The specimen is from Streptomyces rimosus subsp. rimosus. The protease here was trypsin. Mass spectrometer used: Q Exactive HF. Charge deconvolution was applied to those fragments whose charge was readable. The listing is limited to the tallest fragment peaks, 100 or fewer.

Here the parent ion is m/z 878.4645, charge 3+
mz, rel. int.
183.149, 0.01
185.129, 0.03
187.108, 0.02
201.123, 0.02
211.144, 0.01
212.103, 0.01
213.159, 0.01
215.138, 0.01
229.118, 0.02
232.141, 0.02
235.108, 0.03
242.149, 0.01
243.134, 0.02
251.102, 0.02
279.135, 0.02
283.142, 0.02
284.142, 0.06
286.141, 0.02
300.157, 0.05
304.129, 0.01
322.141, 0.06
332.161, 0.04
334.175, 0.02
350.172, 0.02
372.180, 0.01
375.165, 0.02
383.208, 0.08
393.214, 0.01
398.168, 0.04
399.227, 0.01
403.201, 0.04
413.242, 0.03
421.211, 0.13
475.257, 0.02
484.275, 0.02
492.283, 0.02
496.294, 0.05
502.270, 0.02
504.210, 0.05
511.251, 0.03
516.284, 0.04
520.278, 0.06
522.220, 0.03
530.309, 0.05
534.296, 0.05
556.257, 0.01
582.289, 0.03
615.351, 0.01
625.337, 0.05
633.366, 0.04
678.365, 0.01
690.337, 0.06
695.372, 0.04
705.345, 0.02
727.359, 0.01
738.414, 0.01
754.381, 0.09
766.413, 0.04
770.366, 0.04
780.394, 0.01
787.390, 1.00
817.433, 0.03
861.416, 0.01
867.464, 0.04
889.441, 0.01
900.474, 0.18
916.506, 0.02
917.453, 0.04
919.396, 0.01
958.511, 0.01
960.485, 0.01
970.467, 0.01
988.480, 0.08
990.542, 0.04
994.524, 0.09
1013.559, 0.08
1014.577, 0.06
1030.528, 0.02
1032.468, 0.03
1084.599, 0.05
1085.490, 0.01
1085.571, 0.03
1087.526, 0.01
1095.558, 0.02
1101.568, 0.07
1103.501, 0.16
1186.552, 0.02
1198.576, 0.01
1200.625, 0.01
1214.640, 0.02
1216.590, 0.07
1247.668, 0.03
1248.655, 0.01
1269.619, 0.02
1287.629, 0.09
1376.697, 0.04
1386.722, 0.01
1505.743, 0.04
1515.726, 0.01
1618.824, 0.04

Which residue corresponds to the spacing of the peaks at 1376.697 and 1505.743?
Gap: 129.046 | Match: glutamate (E) | Residue mass: 129.043

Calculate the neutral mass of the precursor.
In daltons, 2632.372, from (m/z − 1.00728) × 3.

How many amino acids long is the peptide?
Length: 24 residues.

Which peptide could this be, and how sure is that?
VSYAVLPWVLEEYALLPC(cam)GGALGR (prob. 0.99)

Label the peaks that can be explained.
183.149 -> int(LP-CO), 185.129 -> int(AL), 187.108 -> b2, 211.144 -> int(LP), 213.159 -> int(VL), 215.138 -> int(LE-CO), 232.141 -> y2, 235.108 -> int(YA), 242.149 -> int(GAL), 243.134 -> int(LE), 251.102 -> int(SY), 284.142 -> int(PW), 304.129 -> int(SYA-H2O), 322.141 -> int(SYA), 332.161 -> b3-H2O, 334.175 -> int(YAV), 350.172 -> b3, 372.180 -> int(LEE), 383.208 -> int(PWV), 393.214 -> a4, 403.201 -> b4-H2O, 421.211 -> b4, 492.283 -> a5, 496.294 -> int(VLPW), 502.270 -> b5-H2O, 520.278 -> b5, 530.309 -> y6, 534.296 -> y11-NH3++, 556.257 -> int(PC(cam)GGAL), 615.351 -> b6-H2O, 625.337 -> int(PWVLE), 633.366 -> b6, 690.337 -> y7, 754.381 -> int(PWVLEE), 770.366 -> y8-NH3, 787.390 -> y8, 900.474 -> y9, 916.506 -> b8, 1013.559 -> y10, 1084.599 -> y11, 1247.668 -> y12, 1376.697 -> y13, 1386.722 -> b12, 1505.743 -> y14, 1618.824 -> y15

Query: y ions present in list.
y2, y6, y7, y8, y9, y10, y11, y12, y13, y14 and y15.